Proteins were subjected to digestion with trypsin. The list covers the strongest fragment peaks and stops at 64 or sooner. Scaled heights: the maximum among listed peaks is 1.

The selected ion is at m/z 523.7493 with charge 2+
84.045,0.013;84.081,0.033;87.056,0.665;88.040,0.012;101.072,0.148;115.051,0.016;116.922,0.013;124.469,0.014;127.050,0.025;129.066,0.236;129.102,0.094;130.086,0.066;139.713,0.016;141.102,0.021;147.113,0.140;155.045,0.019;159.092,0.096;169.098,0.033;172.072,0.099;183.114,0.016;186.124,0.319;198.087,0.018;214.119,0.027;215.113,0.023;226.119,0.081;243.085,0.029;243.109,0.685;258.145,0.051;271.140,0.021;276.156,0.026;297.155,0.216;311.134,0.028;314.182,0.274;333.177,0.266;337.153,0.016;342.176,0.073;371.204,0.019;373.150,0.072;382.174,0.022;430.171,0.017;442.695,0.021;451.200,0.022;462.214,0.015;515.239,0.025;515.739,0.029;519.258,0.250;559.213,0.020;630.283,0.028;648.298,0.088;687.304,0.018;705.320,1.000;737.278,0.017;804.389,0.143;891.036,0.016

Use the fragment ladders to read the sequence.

Precursor record: m/z 523.7493 | charge 2+ | neutral mass 1045.484 Da.

y-ion ladder, read starting at the C-terminus, from H2O plus a proton (19.018):
y1 147.113: +128.095 = K
y2 276.156: +129.043 = E
y3 333.177: +57.021 = G
y4 519.258: +186.081 = W
y5 648.298: +129.040 = E
y6 705.320: +57.022 = G
y7 804.389: +99.069 = V
Step from the last y ion to MH+: 242.10 = possibly N + Q (order not shown)

In the b series, reading runs from the N-terminus and begins at a proton (1.007):
b(n) 129.066: +128.059 = possibly Q, or A + G (order not shown)
b(n) 243.109: +114.043 = N
b(n) 342.176: +99.067 = V

The steps fix [gap 128.059]NVGEWGEK, where a mass stands for residues that they leave open.

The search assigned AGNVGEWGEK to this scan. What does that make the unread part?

AG accounts for the 128.059 gap (calc. 128.059).
Its calculated mass is 1045.483 Da, and the precursor gives 1045.484.

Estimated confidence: 99%
Fragment ions:
* 84.045 = Imm-E-18
* 84.081 = Imm-K-17
* 87.056 = Imm-N
* 101.072 = a2
* 129.066 = b2
* 129.102 = y1-18
* 130.086 = y1-17
* 147.113 = y1
* 159.092 = Imm-W
* 172.072 = int. GN
* 186.124 = int. NV-28
* 214.119 = int. NV
* 215.113 = a3
* 243.109 = b3
* 258.145 = y2-18
* 271.140 = int. GNV
* 276.156 = y2
* 314.182 = a4
* 333.177 = y3
* 342.176 = b4
* 373.150 = int. GEW
* 382.174 = b5-17
* 430.171 = int. GEWG
* 515.239 = prec-17^2
* 515.739 = prec-17^2 13C
* 519.258 = y4
* 630.283 = y5-18
* 648.298 = y5
* 687.304 = y6-18
* 705.320 = y6
* 804.389 = y7